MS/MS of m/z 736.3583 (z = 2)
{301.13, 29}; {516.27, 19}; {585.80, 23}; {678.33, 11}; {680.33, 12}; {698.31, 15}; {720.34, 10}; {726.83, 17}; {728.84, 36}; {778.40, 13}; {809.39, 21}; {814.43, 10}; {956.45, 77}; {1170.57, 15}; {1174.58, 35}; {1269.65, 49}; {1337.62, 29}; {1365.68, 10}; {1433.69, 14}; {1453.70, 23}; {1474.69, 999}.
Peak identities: 680.33: y(5); 809.39: y(6) +E; 956.45: y(7) +F; 1170.57: y(8) +K(hib); 585.80: y(8)^2; 1269.65: y(9) +V; 516.27: b(4)
Potential peptides:
#1 SDVK(hib)FEDRFDK, low, 40%

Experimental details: Sample from Mus musculus. Experimental condition: material: kidney. Protease: trypsin. Which instrument? timsTOF Pro. Charge deconvolution was applied to those fragments whose charge was readable.